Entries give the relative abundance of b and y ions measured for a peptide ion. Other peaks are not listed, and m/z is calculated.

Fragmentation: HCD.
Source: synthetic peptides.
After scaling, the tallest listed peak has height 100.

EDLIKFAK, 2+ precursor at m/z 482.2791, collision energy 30
493.3133:100 [y4],606.3973:68 [y5],365.2183:63 [y3],245.0768:48 [b2],147.1128:44 [y1],
719.4814:41 [y6],360.2444:34 [y6^2],218.1499:26 [y2],417.7578:24 [y7^2],358.1609:23 [b3],
834.5084:16 [y7],817.4454:9 [b7],303.7023:7 [y5^2],746.4083:6 [b6],471.2449:4 [b4]

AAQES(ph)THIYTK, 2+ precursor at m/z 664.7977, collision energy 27
411.2238:100 [y3],248.1605:80 [y2],147.1128:56 [y1],1081.4351:42 [b9],1182.4827:27 [b10],
918.3717:22 [b8],143.0815:21 [b2],271.1401:19 [b3],929.4128:18 [y7],524.3079:17 [y4],
629.2792:17 [y10^2],593.7606:14 [y9^2],1058.4554:13 [y8],661.3668:10 [y5],136.0737:9 [imm Y],
805.2876:9 [b7],400.1827:7 [b4]

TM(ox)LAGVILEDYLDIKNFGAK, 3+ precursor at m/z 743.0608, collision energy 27
990.0460:100 [y18^2],897.9855:74 [y16^2],933.5040:72 [y17^2],249.0903:69 [b2],819.9405:43 [y14^2],
362.1744:39 [b3],763.3985:26 [y13^2],892.4887:19 [y8],1412.7056:18 [y12],664.3777:14 [y6],
1005.5728:14 [y9],433.2115:13 [b4],1283.6631:13 [y11],1525.7897:12 [y13],536.2827:11 [y5],
706.8564:11 [y12^2],869.4747:11 [y15^2],1168.6361:10 [y10],589.3014:9 [b6],777.4617:9 [y7],
702.3855:7 [b7],584.8217:6 [y10^2],275.1714:5 [y3],389.2345:5 [y7^2],642.3351:5 [y11^2],
147.1128:4 [y1],422.2398:4 [y4],1059.5391:4 [b10],1638.8738:4 [y14],490.2330:3 [b5],
503.2900:3 [y9^2],218.1499:2 [y2],446.7480:2 [y8^2],903.4713:2 [b16^2],944.5121:2 [b9],
1063.5637:2 [y19^2],815.4695:1 [b8],1450.7134:1 [b13]

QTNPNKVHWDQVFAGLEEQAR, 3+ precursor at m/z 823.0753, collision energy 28
1020.5109:100 [y9],802.4053:76 [y7],873.4424:62 [y8],1119.5793:38 [y10],1062.5347:37 [y18^2],
1362.6648:22 [y12],610.7940:21 [b10^2],674.8233:19 [b11^2],1247.6378:17 [y11],745.3839:15 [y6],
230.1135:14 [b2],503.2572:14 [y4],843.4052:14 [y14^2],724.3575:13 [b12^2],632.2998:12 [y5],
175.1190:10 [y1],919.4744:7 [b8],1548.7441:6 [y13],797.8917:5 [b13^2],833.4102:5 [b14^2],
892.9394:5 [y15^2],1170.0800:5 [y20^2],344.1565:4 [b3],374.2146:4 [y3],956.9869:4 [y16^2],
1014.0083:4 [y17^2],1685.8031:4 [y14]

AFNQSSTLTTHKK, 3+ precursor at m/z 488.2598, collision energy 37
614.3621:100 [y5],1002.5579:91 [y9],915.5258:56 [y8],412.2667:52 [y3],219.1128:50 [b2],
513.3143:47 [y4],727.4461:46 [y6],275.2078:42 [y2],828.4938:38 [y7],147.1128:31 [y1],
458.2665:16 [y8^2],501.7826:13 [y9^2],565.8118:12 [y10^2],622.8333:11 [y11^2],333.1557:9 [b3],
414.7505:8 [y7^2],307.6847:6 [y5^2],364.2267:4 [y6^2],1130.6165:4 [y10]

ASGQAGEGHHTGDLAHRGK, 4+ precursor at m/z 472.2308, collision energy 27
514.9222:100 [y15^3],771.8796:78 [y15^2],576.6155:54 [y17^3],491.2432:53 [y14^3],736.3611:52 [y14^2],
605.6262:34 [y18^3],159.0764:27 [b2],643.3290:24 [y12^2],341.2114:16 [y6^2],546.2889:16 [y10^2],
707.8503:14 [y13^2],497.2943:13 [y4],568.3314:12 [y5],472.2360:10 [y13^3],429.2218:9 [y12^3],
477.7594:9 [y9^2],344.1565:8 [b4],614.8183:7 [y11^2],681.4155:7 [y6],557.6084:6 [y16^3],
853.4639:5 [y8],249.1508:4 [y4^2],284.6693:4 [y5^2],360.2354:4 [y3],410.2146:3 [y11^3],
954.5115:3 [y9],364.5284:2 [y10^3],398.1726:2 [b9^2],415.1936:2 [b5],1091.5704:2 [y10],
427.2356:1 [y8^2],659.7922:1 [b14^2]

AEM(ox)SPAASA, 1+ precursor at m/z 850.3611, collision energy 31
416.2140:100 [y5],435.1544:27 [b4],348.1224:22 [b3],503.2460:21 [y6],674.2814:20 [b7],
603.2443:14 [b6],761.3134:11 [b8],532.2072:8 [b5],201.0870:6 [b2]